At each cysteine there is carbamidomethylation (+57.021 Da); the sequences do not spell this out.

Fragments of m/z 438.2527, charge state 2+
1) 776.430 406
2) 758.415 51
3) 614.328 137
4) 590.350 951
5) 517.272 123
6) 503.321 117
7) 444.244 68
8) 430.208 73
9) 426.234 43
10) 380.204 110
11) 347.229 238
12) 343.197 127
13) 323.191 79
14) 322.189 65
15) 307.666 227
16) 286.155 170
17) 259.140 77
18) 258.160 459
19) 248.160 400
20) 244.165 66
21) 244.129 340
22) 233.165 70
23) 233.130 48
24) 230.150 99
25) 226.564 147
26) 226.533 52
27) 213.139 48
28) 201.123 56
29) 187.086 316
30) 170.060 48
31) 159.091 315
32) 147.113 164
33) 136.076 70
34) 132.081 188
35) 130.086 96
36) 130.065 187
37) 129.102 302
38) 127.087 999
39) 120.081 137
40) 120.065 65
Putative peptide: VWSGVVTK
Confidence: 99%
PTMs: none | Mass error: -0.5 ppm | Share of listed intensity explained: 58% | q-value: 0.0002 | From protein: Small-conductance mechanosensitive channel (Ferpe_1522, H9UDJ7) | Protein positions: 148-155 | Taxon: Fervidobacterium pennivorans | Neutral mass: 874.491 Da | Order not fixed by the main ion series: none
Peaks accounted for:
1) 776.430 406 y7
2) 758.415 51 y7-H2O
3) 614.328 137 ?
4) 590.350 951 y6
5) 517.272 123 ?
6) 503.321 117 y5
7) 444.244 68 ?
8) 430.208 73 b4
9) 426.234 43 ?
10) 380.204 110 y7-NH3²⁺
11) 347.229 238 y3
12) 343.197 127 SGVV internal
13) 323.191 79 ?
14) 322.189 65 ?
15) 307.666 227 ?
16) 286.155 170 b2
17) 259.140 77 ?
18) 258.160 459 a2
19) 248.160 400 y2
20) 244.165 66 ?
21) 244.129 340 SGV internal
22) 233.165 70 ?
23) 233.130 48 ?
24) 230.150 99 y2-H2O
25) 226.564 147 ?
26) 226.533 52 ?
27) 213.139 48 ?
28) 201.123 56 VT internal
29) 187.086 316 ?
30) 170.060 48 ?
31) 159.091 315 Imm-W
32) 147.113 164 y1
33) 136.076 70 ?
34) 132.081 188 ?
35) 130.086 96 y1-NH3
36) 130.065 187 ?
37) 129.102 302 y1-H2O
38) 127.087 999 ?
39) 120.081 137 ?
40) 120.065 65 ?

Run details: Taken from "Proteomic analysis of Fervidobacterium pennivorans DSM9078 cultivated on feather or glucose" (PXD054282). Sample: Fervidobacterium pennivorans DSM 9078. Sample details: strain: DSM 9078; genome: CP003260. The digestion used trypsin. What were the spectra measured on? Orbitrap Exploris 480.